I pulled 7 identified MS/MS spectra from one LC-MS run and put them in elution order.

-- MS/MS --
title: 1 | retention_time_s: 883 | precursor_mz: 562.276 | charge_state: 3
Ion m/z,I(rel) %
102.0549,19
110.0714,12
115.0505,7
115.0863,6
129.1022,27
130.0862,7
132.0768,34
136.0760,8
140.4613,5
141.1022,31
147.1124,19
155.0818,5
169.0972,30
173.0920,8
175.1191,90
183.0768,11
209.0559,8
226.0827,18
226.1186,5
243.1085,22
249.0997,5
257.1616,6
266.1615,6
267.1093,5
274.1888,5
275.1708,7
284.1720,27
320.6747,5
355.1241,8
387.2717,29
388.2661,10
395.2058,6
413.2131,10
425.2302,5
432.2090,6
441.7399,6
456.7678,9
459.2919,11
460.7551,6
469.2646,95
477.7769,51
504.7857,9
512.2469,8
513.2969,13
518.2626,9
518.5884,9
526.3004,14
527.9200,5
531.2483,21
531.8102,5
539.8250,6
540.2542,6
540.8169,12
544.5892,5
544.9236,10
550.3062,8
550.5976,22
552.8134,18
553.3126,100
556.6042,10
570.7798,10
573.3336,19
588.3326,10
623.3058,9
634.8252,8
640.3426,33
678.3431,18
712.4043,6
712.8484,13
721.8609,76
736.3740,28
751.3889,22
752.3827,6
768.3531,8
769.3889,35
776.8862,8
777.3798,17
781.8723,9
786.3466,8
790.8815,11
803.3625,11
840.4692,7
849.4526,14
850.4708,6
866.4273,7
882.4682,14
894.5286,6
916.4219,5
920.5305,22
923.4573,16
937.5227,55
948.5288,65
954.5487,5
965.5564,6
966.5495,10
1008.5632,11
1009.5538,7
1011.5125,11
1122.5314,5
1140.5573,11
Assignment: NQSSKEELENLEHK - 99%
Intensity explained: 30%; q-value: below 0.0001; Source protein: Chromosome segregation protein (Celly_2408, F0RHF9); Location: 502-515; Species: Cellulophaga lytica
Marked peaks:
* 102.0549 = imm(E)
* 110.0714 = imm(H)
* 129.1022 = y1-18
* 130.0862 = y1-17
* 147.1124 = y1
* 226.0827 = b2-17
* 243.1085 = b2
* 266.1615 = y2-18
* 284.1720 = y2
* 320.6747 = y5(2+)
* 395.2058 = y3-18
* 413.2131 = y3
* 432.2090 = internal SSKE
* 441.7399 = y7(2+)
* 526.3004 = y4
* 556.6042 = precursor-17(3+)
* 570.7798 = y9(2+)
* 623.3058 = y5-17
* 634.8252 = y10(2+)
* 640.3426 = y5
* 678.3431 = y11(2+)
* 712.8484 = y12-18(2+)
* 721.8609 = y12(2+)
* 769.3889 = y6
* 776.8862 = y13-18(2+)
* 777.3798 = y13-17(2+)
* 803.3625 = b7
* 882.4682 = y7
* 1011.5125 = y8
* 1122.5314 = y9-18
* 1140.5573 = y9

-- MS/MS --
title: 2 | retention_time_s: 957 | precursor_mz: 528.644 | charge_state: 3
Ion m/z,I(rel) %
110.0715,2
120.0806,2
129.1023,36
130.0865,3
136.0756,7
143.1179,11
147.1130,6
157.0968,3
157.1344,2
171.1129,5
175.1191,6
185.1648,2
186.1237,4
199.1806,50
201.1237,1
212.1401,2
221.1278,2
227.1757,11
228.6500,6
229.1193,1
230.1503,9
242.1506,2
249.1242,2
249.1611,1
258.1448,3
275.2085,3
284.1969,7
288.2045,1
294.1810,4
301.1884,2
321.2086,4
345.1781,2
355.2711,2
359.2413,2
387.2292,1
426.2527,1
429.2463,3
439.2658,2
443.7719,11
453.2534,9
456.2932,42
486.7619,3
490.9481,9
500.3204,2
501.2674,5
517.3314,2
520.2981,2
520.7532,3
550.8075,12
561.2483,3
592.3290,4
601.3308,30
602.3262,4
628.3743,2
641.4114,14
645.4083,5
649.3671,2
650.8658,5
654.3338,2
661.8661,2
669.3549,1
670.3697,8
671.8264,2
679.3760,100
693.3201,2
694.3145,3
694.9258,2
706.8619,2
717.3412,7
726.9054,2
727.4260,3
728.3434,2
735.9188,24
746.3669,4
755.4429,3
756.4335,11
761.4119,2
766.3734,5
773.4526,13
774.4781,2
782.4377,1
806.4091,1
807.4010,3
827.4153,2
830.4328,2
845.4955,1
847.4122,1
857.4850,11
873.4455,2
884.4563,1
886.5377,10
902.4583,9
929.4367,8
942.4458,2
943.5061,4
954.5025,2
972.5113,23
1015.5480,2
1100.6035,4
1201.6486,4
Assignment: IIGVTKDTDGKPALR - 99%
Intensity explained: 72%; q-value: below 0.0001; Source protein: Glycine dehydrogenase (decarboxylating) (gcvP, F0RED0); Location: 297-311; Species: Cellulophaga lytica
Marked peaks:
* 129.1023 = internal GV-28
* 143.1179 = internal IG-28
* 157.0968 = internal GV
* 171.1129 = internal IG
* 175.1191 = y1
* 186.1237 = internal GK
* 199.1806 = a2
* 201.1237 = internal VT
* 212.1401 = internal TK-18
* 227.1757 = b2
* 228.6500 = y4(2+)
* 230.1503 = internal TK
* 258.1448 = internal GVT
* 284.1969 = b3
* 288.2045 = y2
* 321.2086 = y6(2+)
* 345.1781 = internal TKD
* 359.2413 = y3
* 429.2463 = y8(2+)
* 439.2658 = y4-17
* 453.2534 = y13(3+)
* 456.2932 = y4
* 486.7619 = y9(2+)
* 490.9481 = y14(3+)
* 550.8075 = y10(2+)
* 592.3290 = y11-18(2+)
* 601.3308 = y11(2+)
* 641.4114 = y6
* 650.8658 = y12(2+)
* 670.3697 = y13-18(2+)
* 679.3760 = y13(2+)
* 726.9054 = y14-18(2+)
* 735.9188 = y14(2+)
* 756.4335 = y7
* 857.4850 = y8
* 943.5061 = b9
* 954.5025 = y9-18
* 972.5113 = y9
* 1100.6035 = y10
* 1201.6486 = y11

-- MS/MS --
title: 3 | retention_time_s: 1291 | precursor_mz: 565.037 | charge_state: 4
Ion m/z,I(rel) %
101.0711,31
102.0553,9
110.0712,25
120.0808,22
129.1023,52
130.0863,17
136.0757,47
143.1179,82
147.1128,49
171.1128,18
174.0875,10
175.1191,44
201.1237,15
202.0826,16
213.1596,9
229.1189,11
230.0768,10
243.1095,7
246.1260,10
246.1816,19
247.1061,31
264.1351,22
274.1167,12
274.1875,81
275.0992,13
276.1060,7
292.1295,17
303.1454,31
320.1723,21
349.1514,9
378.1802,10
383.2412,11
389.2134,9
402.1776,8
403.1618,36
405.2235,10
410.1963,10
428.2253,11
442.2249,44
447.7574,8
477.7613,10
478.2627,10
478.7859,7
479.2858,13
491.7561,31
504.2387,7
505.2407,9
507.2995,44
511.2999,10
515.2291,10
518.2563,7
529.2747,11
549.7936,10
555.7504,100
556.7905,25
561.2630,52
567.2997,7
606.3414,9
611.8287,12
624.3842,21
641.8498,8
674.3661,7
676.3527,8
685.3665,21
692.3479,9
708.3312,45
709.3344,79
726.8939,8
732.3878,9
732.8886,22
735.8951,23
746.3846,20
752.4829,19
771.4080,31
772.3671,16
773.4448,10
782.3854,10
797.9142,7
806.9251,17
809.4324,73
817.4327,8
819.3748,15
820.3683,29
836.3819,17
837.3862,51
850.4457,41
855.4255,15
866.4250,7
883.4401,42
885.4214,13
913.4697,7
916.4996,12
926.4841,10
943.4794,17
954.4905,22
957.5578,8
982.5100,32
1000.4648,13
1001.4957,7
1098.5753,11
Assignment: GINSGESAATSALGKEGVIHGC[+71.0371]K - 90%
Source protein: Tryptophan synthase beta chain (trpB, F0RA55); Location: 264-286; Species: Cellulophaga lytica
Marked peaks:
* 102.0553 = imm(E)
* 110.0712 = imm(H)
* 129.1023 = y1-18
* 130.0863 = y1-17
* 143.1179 = a2
* 147.1128 = y1
* 171.1128 = b2
* 378.1802 = y3
* 549.7936 = y10(2+)
* 567.2997 = y17(3+)
* 606.3414 = y11(2+)
* 641.8498 = y12(2+)
* 676.3527 = y13-18(2+)
* 685.3665 = y13(2+)
* 726.8939 = y14-18(2+)
* 735.8951 = y14(2+)
* 771.4080 = y15(2+)
* 797.9142 = y16-18(2+)
* 806.9251 = y16(2+)
* 850.4457 = y17(2+)
* 913.4697 = y8
* 943.4794 = y19(2+)
* 1098.5753 = y10
Looks chimeric with: QYQFGDDVR [z=2] - y1 175.1191, y2 274.1875, b2 292.1295, y3 389.2134, y4 504.2387, y5 561.2630, y6 708.3312

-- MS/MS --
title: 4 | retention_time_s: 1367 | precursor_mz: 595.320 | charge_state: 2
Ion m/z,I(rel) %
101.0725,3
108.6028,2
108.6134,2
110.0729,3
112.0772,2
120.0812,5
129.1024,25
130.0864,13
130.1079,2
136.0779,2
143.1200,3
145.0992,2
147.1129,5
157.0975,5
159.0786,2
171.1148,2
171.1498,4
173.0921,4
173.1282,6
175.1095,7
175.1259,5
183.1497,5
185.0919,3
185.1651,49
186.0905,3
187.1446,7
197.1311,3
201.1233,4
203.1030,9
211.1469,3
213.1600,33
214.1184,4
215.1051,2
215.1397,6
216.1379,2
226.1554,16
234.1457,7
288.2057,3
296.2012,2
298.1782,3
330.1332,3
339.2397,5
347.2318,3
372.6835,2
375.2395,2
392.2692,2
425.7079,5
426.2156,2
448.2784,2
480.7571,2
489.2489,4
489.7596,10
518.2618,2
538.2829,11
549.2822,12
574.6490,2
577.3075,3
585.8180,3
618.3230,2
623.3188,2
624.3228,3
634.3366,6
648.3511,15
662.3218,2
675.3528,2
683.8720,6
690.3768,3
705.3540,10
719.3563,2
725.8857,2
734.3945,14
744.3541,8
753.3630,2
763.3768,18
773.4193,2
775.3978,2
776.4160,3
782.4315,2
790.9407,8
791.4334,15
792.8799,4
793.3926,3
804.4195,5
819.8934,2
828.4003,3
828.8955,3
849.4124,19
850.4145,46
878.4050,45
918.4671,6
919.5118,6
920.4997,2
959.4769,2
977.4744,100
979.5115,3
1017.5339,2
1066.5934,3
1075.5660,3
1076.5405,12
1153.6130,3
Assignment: IVVDDVC[+71.0371]TVR - 90%
Source protein: Ribosomal protein L11 methyltransferase (prmA, F0RGF5); Location: 92-101; Species: Cellulophaga lytica
Marked peaks:
* 185.1651 = a2
* 213.1600 = b2
* 375.2395 = y3
* 549.2822 = y4
* 648.3511 = y5
* 763.3768 = y6
* 878.4050 = y7
* 977.4744 = y8
* 1076.5405 = y9

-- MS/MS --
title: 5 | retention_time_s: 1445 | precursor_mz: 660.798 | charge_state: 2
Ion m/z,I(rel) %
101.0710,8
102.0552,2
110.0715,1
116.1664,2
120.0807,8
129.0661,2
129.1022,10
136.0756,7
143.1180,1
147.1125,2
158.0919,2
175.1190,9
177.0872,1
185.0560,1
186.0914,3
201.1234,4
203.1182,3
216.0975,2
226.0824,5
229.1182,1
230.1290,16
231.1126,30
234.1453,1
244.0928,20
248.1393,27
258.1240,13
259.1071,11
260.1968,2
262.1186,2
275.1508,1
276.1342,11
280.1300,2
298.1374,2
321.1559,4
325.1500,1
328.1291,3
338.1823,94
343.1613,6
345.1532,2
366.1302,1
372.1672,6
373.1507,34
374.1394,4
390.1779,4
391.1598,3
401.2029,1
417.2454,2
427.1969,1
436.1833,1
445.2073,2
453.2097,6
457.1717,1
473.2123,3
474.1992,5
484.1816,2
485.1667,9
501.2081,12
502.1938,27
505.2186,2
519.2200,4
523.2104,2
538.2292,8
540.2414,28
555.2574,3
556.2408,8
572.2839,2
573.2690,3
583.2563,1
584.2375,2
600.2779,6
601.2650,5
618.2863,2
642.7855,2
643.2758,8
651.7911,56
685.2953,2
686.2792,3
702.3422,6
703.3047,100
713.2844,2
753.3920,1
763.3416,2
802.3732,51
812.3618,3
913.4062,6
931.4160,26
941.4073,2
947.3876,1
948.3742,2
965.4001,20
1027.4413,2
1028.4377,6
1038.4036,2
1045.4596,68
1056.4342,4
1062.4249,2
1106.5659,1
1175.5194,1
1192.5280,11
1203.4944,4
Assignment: QFNEVYSDYR - 99%
Intensity explained: 80%; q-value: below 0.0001; Source protein: Chromosome segregation protein (Celly_2408, F0RHF9); Location: 170-179; Species: Cellulophaga lytica
Marked peaks:
* 101.0710 = a1
* 102.0552 = imm(E)
* 120.0807 = imm(F)
* 136.0756 = imm(Y)
* 158.0919 = y1-17
* 175.1190 = y1
* 201.1234 = internal EV-28
* 216.0975 = internal NE-28
* 226.0824 = internal NE-18
* 229.1182 = internal EV
* 244.0928 = internal NE
* 248.1393 = a2
* 258.1240 = b2-18
* 259.1071 = b2-17
* 262.1186 = internal FN
* 276.1342 = b2
* 321.1559 = y2-17
* 325.1500 = internal NEV-18
* 338.1823 = y2
* 343.1613 = internal NEV
* 366.1302 = internal YSD
* 372.1672 = b3-18
* 373.1507 = b3-17
* 390.1779 = b3
* 391.1598 = internal FNE
* 436.1833 = y3-17
* 453.2097 = y3
* 501.2081 = b4-18
* 502.1938 = b4-17
* 519.2200 = b4
* 523.2104 = y4-17
* 540.2414 = y4
* 600.2779 = b5-18
* 601.2650 = b5-17
* 618.2863 = b5
* 651.7911 = precursor-18(2+)
* 685.2953 = y5-18
* 686.2792 = y5-17
* 703.3047 = y5
* 763.3416 = b6-18
* 802.3732 = y6
* 913.4062 = y7-18
* 931.4160 = y7
* 965.4001 = b8-18
* 1027.4413 = y8-18
* 1028.4377 = y8-17
* 1045.4596 = y8
* 1192.5280 = y9

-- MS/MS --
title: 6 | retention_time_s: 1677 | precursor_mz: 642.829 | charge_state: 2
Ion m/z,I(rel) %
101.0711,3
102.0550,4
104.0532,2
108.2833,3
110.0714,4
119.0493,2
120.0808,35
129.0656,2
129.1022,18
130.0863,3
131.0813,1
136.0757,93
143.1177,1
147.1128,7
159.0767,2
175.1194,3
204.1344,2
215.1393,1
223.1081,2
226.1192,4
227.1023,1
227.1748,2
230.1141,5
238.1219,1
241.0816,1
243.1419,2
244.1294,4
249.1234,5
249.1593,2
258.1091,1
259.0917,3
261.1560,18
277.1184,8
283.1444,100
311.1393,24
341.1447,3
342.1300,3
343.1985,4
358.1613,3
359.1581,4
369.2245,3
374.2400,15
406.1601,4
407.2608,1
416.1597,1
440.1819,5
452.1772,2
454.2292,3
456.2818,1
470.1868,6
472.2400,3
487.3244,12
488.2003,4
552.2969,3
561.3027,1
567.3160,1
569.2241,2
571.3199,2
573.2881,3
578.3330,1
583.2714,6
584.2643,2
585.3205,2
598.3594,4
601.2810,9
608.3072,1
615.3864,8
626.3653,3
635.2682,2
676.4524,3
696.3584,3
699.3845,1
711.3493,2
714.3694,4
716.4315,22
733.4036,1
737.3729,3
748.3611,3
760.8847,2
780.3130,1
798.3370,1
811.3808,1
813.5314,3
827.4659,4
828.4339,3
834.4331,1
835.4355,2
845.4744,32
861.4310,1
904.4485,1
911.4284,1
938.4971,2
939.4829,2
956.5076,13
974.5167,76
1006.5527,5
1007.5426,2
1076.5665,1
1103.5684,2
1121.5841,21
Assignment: YFEETQLLNK - 99%
Intensity explained: 80%; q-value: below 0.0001; Source protein: Aspartokinase (Celly_1751, F0RBF3); Location: 232-241; Species: Cellulophaga lytica
Marked peaks:
* 101.0711 = imm(Q)
* 102.0550 = imm(E)
* 120.0808 = imm(F)
* 129.1022 = y1-18
* 130.0863 = y1-17
* 136.0757 = imm(Y)
* 147.1128 = y1
* 227.1748 = internal LL
* 230.1141 = internal TQ
* 241.0816 = internal EE-18
* 244.1294 = y2-17
* 249.1234 = internal FE-28
* 259.0917 = internal EE
* 261.1560 = y2
* 277.1184 = internal FE
* 283.1444 = a2
* 311.1393 = b2
* 341.1447 = internal ETQ-18
* 343.1985 = internal TQL
* 359.1581 = internal ETQ
* 374.2400 = y3
* 406.1601 = internal FEE
* 440.1819 = b3
* 456.2818 = internal TQLL
* 472.2400 = internal ETQL
* 487.3244 = y4
* 488.2003 = internal EETQ
* 569.2241 = b4
* 598.3594 = y5-17
* 615.3864 = y5
* 716.4315 = y6
* 798.3370 = b6
* 827.4659 = y7-18
* 845.4744 = y7
* 956.5076 = y8-18
* 974.5167 = y8
* 1103.5684 = y9-18
* 1121.5841 = y9

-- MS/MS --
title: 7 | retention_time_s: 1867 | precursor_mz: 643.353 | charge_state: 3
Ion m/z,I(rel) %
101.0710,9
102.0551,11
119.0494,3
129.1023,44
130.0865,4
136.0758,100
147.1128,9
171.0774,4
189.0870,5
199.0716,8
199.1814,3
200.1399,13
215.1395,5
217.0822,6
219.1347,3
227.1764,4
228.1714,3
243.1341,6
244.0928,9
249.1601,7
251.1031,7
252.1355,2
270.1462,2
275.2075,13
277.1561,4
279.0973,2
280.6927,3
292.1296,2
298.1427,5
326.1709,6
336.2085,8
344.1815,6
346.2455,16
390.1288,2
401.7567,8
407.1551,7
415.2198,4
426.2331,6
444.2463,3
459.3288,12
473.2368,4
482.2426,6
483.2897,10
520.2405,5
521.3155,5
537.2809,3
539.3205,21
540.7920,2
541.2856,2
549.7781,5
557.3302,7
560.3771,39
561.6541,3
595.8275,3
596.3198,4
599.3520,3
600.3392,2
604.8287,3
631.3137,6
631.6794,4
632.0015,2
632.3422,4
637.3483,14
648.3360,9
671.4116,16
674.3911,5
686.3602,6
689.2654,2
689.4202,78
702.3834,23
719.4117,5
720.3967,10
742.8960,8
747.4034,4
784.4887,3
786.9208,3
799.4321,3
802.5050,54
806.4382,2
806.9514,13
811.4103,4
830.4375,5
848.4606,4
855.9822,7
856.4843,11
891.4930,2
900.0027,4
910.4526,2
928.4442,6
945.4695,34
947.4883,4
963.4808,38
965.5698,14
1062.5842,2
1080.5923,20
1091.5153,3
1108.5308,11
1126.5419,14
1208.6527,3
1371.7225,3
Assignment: ESVKLYQDYLETIAKK - 99%
Intensity explained: 86%; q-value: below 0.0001; Source protein: Na(+)-translocating NADH-quinone reductase subunit C (nqrC, F0RB63); Location: 234-249; Species: Cellulophaga lytica
Marked peaks:
* 101.0710 = imm(Q)
* 102.0551 = a1
* 129.1023 = y1-18
* 130.0865 = y1-17
* 136.0758 = imm(Y)
* 147.1128 = y1
* 189.0870 = a2
* 199.0716 = b2-18
* 200.1399 = internal AK
* 215.1395 = internal TI
* 217.0822 = b2
* 228.1714 = internal VK
* 243.1341 = internal LE
* 244.0928 = internal QD
* 249.1601 = internal LY-28
* 251.1031 = internal DY-28
* 275.2075 = y2
* 277.1561 = internal LY
* 279.0973 = internal DY
* 280.6927 = y5(2+)
* 292.1296 = internal YQ
* 298.1427 = b3-18
* 326.1709 = internal LET-18
* 336.2085 = y6-18(2+)
* 344.1815 = internal LET
* 346.2455 = y3
* 401.7567 = y7(2+)
* 407.1551 = internal YQD
* 415.2198 = internal ETIA
* 426.2331 = b4-18
* 444.2463 = b4
* 459.3288 = y4
* 473.2368 = b8-18(2+)
* 482.2426 = b8(2+)
* 483.2897 = y8(2+)
* 520.2405 = internal LYQD
* 539.3205 = b5-18
* 557.3302 = b5
* 560.3771 = y5
* 595.8275 = y10-18(2+)
* 596.3198 = y10-17(2+)
* 600.3392 = y15(3+)
* 604.8287 = y10(2+)
* 637.3483 = precursor-18(3+)
* 671.4116 = y6-18
* 686.3602 = y11(2+)
* 689.4202 = y6
* 702.3834 = b6-18
* 720.3967 = b6
* 784.4887 = y7-18
* 802.5050 = y7
* 806.9514 = y13(2+)
* 830.4375 = b7-18
* 848.4606 = b7
* 856.4843 = y14(2+)
* 891.4930 = y15-17(2+)
* 900.0027 = y15(2+)
* 945.4695 = b8-18
* 963.4808 = b8
* 965.5698 = y8
* 1062.5842 = y9-18
* 1080.5923 = y9
* 1108.5308 = b9-18
* 1126.5419 = b9
* 1208.6527 = y10
* 1371.7225 = y11

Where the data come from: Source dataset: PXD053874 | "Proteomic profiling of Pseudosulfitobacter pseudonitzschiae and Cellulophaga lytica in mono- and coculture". The study's record names Cellulophaga lytica and Pseudosulfitobacter pseudonitzschiae. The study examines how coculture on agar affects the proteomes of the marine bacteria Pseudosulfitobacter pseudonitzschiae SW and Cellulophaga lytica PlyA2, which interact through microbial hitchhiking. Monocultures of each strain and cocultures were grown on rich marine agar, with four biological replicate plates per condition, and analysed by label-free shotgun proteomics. Sample conditions: material: cells from agar colonies; medium: RMAR agar (1.2% agar). Proteolysis was carried out with trypsin. Instrument: Orbitrap Exploris 480; fragmentation: HCD.